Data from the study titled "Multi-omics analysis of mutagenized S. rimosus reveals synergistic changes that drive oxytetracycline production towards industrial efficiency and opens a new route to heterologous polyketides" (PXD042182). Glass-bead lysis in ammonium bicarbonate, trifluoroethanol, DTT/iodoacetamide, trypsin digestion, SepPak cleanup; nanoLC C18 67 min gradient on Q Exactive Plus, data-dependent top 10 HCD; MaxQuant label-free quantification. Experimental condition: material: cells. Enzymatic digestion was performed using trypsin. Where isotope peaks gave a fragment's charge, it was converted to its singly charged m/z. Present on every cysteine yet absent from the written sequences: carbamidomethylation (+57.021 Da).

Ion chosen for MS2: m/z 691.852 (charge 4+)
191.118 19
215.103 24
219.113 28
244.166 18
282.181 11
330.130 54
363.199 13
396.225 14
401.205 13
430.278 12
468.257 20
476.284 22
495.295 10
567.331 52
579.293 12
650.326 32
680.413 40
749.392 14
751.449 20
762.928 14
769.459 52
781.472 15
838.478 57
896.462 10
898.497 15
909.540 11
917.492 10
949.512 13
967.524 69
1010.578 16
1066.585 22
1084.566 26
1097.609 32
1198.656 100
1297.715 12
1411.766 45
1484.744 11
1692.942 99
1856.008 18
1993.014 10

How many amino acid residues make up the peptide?
The peptide has 26 residues.

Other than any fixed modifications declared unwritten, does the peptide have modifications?
No, none.

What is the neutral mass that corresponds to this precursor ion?
Take the m/z, subtract 1.00728, multiply what remains by 4, and you get 2763.379 Da.

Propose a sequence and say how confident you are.
1) VDDVMLVSGHNISTTEVESALVSHPK, firm

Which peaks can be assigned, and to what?
y2 244.166 | y3^2+ 191.118 | y4 468.257 | y5 567.331 | y6 680.413 | y7 751.449 | y8 838.478 | y9 967.524 | y10 1066.585 | y14 1484.744 | y19 1993.014 | b2 215.103 | b3 330.130 | y9-H2O 949.512 | int(ESAL) 401.205